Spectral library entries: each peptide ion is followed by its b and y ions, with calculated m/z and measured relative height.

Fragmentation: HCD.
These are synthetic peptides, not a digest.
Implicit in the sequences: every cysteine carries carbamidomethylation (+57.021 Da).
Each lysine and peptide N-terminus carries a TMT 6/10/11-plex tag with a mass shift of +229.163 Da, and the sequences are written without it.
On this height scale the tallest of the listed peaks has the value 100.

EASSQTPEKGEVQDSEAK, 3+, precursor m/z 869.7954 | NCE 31
359.213 25 b1
447.313 25 y2
663.387 75 y4
708.890 50 b9 2+
774.935 50 y10 2+
801.922 50 b11 2+
833.420 50 b6
851.457 25 b12 2+
887.983 75 y12 2+
915.486 25 b13 2+
972.999 100 b14 2+
1081.037 25 b16 2+
1125.087 25 y17 2+
1191.605 25 y9

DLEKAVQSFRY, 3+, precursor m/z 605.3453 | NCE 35
182.081 17 y1
338.182 8 y2
345.197 68 b1
458.281 12 b2
472.794 44 b4 2+
485.251 6 y3
508.313 96 b5 2+
557.847 100 b6 2+
572.283 13 y4
587.324 32 b3
614.356 36 y8 2+
621.877 100 b7 2+
665.393 70 b8 2+
678.877 15 y9 2+
700.341 17 y5
735.419 69 y10 2+
738.927 34 b9 2+
799.410 12 y6
870.447 14 y7

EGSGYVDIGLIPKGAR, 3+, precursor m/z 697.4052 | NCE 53
175.119 53 y1
246.156 5 y2
303.178 13 y3
359.213 51 b1
379.248 4 y5 2+
416.234 23 b2
503.266 45 b3
560.288 100 b4
660.435 2 y4
723.351 51 b5
757.488 19 y5
822.419 9 b6
870.572 2 y6
937.446 44 b7
1040.678 4 y8
1050.531 2 b8
1107.552 4 b9
1153.762 3 y9

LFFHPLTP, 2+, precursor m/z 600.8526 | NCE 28
116.071 3 y1
217.118 15 y2
343.254 4 b1
387.729 51 b4 2+
427.255 18 y4
436.255 27 b5 2+
492.797 76 b6 2+
543.321 100 b7 2+
637.391 22 b3
774.450 73 b4
984.587 5 b6

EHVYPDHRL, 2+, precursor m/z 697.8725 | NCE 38
288.203 2 y2
359.213 19 b1
425.262 100 y3
496.272 26 b2
595.340 30 b3
632.325 7 b8 2+
637.342 4 y5
758.403 21 b4
800.405 6 y6
899.473 4 y7
970.483 37 b6
1036.532 5 y8

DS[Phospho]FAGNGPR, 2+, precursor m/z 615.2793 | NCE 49
175.119 100 y1
272.172 19 y2
329.193 15 y3
345.197 52 b1
443.236 6 y4
500.258 10 y5
512.195 3 b2
571.295 15 y6
718.363 10 y7

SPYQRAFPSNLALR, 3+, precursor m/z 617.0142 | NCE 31
175.119 96 y1
288.203 4 y2
317.202 39 b1
359.240 5 y3
385.730 24 y7 2+
414.255 2 b2
431.243 42 b5 2+
459.264 7 y8 2+
466.761 9 b6 2+
472.324 4 y4
540.295 22 b7 2+
572.833 6 y10 2+
577.318 34 b3
586.367 7 y5
632.338 9 b9 2+
636.862 4 y11 2+
673.399 14 y6
689.359 70 b10 2+
705.377 12 b4
745.901 44 b11 2+
766.920 49 y13 2+
770.452 93 y7
781.420 100 b12 2+
837.962 49 b13 2+
917.520 25 y8
988.557 32 y9
1079.583 2 b7

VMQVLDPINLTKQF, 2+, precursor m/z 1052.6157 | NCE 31
329.239 27 b1
460.279 18 b2
588.338 34 b3
651.403 10 y3
687.406 33 b4
752.450 12 y4
800.490 27 b5
865.534 6 y5
888.500 3 y13 2+
906.047 22 b12 2+
915.517 100 b6
970.076 22 b13 2+
979.577 21 y6
1125.654 4 b8
1189.714 83 y8
1239.697 3 b9
1304.741 18 y9
1352.781 4 b10
1417.825 15 y10
1516.894 6 y11
1644.952 3 y12
1775.993 4 y13

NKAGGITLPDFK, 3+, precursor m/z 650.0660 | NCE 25
351.239 3 b2 2+
368.216 23 y4 2+
376.276 5 y1
386.758 3 b3 2+
415.268 3 b4 2+
424.758 4 y5 2+
443.779 5 b5 2+
500.321 22 b6 2+
523.344 28 y2
550.845 41 b7 2+
607.387 100 b8 2+
638.371 6 y3
655.913 1 b9 2+
713.427 30 b10 2+
735.424 74 y4
786.961 2 b11 2+
802.992 1 y11 2+
848.508 6 y5
886.551 1 b5
949.556 9 y6
999.635 3 b6
1100.683 3 b7
1176.683 1 y9
1213.767 7 b8

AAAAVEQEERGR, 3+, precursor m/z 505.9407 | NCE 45
175.119 30 y1
194.624 14 y3 2+
232.140 20 y2
259.146 12 y4 2+
301.207 15 b1
372.244 27 b2
387.696 10 y6 2+
388.242 5 y3
443.282 79 b3
452.218 4 y7 2+
501.752 4 y8 2+
514.319 100 b4
517.284 5 y4
572.789 4 y10 2+
608.307 8 y11 2+
613.387 22 b5
742.430 7 b6
774.385 2 y6
903.428 4 y7

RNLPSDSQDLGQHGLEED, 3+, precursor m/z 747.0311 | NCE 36
134.045 9 y1
193.639 3 b1 2+
250.661 7 b2 2+
263.087 2 y2
307.203 3 b3 2+
355.729 3 b4 2+
386.271 2 b1
392.130 1 y3
399.245 3 b5 2+
456.759 73 b6 2+
500.275 4 b7 2+
564.304 9 b8 2+
613.398 5 b3
621.817 100 b9 2+
678.359 21 b10 2+
699.294 10 y6
706.870 34 b11 2+
770.899 88 b12 2+
839.429 3 b13 2+
867.940 6 b14 2+
884.374 3 y8
912.510 8 b6
997.458 2 y9
999.542 2 b7
1242.628 4 b9
1412.733 4 b11
1540.792 2 b12

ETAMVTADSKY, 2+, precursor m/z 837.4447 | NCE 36
359.213 47 b1
460.260 41 b2
531.298 69 b3
539.339 17 y2
626.371 100 y3
662.338 90 b4
741.398 22 y4
746.908 15 b10 2+
761.406 55 b5
812.435 24 y5
862.454 26 b6
913.483 51 y6
933.491 11 b7
1012.551 26 y7
1048.518 55 b8
1135.550 8 b9
1143.592 19 y8
1214.629 12 y9
1315.677 17 y10

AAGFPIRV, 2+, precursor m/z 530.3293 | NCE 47
118.086 2 y1
274.187 6 y2
301.207 22 b1
372.244 17 b2
387.271 1 y3
429.266 84 b3
484.324 8 y4
576.334 100 b4
631.393 1 y5
673.387 3 b5
688.414 2 y6
759.451 5 y7

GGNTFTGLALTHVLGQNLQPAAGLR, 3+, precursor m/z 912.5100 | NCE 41
175.119 45 y1
287.192 4 b1
458.256 17 b3
559.304 36 b4
584.352 36 y6
700.380 8 b12 2+
706.372 24 b5
712.410 12 y7
807.420 21 b6
825.494 10 y8
864.441 100 b7
939.537 14 y9
977.525 45 b8
1048.562 54 b9
1067.596 5 y10
1124.617 47 y11
1161.646 24 b10
1237.701 47 y12
1262.694 18 b11
1336.770 18 y13
1473.828 8 y14